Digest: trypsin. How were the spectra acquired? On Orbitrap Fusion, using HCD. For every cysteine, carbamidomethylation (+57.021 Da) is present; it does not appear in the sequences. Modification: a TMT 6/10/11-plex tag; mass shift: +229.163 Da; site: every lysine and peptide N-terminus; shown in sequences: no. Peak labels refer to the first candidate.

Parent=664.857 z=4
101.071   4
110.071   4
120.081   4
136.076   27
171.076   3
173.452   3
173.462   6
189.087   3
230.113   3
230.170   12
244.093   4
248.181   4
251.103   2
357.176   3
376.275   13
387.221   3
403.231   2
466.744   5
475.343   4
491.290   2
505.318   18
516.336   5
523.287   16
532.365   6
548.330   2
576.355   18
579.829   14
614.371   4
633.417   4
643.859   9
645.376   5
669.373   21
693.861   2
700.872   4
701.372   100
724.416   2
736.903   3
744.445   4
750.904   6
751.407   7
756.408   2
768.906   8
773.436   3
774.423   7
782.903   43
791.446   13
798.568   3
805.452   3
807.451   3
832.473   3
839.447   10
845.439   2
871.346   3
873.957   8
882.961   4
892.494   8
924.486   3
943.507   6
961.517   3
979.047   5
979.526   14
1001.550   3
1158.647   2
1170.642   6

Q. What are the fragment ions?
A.
505.32,y2
576.36,y3
791.45,y5
892.49,y6
979.53,y7
466.74,b6^2
523.29,b7^2
1158.65,b8
579.83,b8^2
643.86,b9^2
701.37,b10^2
782.90,b11^2
839.45,b12^2
882.96,b13^2
645.38,y4-H2O
773.44,y5-H2O
774.42,y5-NH3
387.22,y5-H2O^2
961.52,y7-H2O
873.96,b13-H2O^2
924.49,b14-H2O^2
171.08,internal-ST-H2O
189.09,internal-ST
230.11,internal-TQ
244.09,internal-QD
357.18,internal-LQD
516.34,internal-SAK
101.07,immonium Q
136.08,immonium Y
230.17,tag ion

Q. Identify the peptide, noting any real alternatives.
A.
1) RM[Oxidation]EAQALLQDYISTQSAKE 99%